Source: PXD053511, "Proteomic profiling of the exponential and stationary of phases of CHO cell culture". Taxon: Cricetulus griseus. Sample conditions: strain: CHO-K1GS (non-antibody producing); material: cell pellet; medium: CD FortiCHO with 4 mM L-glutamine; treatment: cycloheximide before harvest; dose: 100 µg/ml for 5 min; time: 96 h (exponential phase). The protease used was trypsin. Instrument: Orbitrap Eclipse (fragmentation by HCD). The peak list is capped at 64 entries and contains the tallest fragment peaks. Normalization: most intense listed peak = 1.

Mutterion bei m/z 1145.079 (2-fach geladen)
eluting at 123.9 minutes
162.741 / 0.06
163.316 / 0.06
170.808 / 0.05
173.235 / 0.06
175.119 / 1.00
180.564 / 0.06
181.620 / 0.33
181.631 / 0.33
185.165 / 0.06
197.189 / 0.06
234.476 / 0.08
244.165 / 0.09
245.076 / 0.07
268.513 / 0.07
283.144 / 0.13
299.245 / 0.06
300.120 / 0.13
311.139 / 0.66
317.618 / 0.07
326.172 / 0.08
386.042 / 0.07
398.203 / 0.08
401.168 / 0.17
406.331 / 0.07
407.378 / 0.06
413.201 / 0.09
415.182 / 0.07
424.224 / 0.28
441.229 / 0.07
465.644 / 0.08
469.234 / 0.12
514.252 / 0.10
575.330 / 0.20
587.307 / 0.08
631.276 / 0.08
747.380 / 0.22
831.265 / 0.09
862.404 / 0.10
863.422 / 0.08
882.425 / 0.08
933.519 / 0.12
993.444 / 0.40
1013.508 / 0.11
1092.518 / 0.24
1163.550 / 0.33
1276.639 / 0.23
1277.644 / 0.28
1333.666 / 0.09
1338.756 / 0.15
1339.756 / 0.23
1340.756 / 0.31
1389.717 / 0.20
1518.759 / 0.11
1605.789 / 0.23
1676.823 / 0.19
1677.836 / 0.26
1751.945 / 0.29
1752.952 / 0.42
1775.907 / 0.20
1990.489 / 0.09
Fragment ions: [(175.12, "y_1"), (401.17, "internal GDEV"), (415.18, "b_4"), (514.25, "b_5"), (575.33, "y_4"), (747.38, "y_6"), (862.40, "y_7"), (882.43, "b_9-H2O"), (993.44, "y_8"), (1013.51, "b_10"), (1092.52, "y_9"), (1163.55, "y_10"), (1276.64, "y_11"), (1277.64, "y_11 13C"), (1389.72, "y_12"), (1518.76, "y_13"), (1605.79, "y_14"), (1676.82, "y_15"), (1677.84, "y_15 13C"), (1775.91, "y_16")]
Hits:
#1 IGDEVVASELLAVMDGDWTLR: high, 99%
Modifications: none; Chemical formula: C100H161N25O34S; Bonds covered: 14 of 20; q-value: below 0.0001; Precursor neutral mass: 2288.143 Da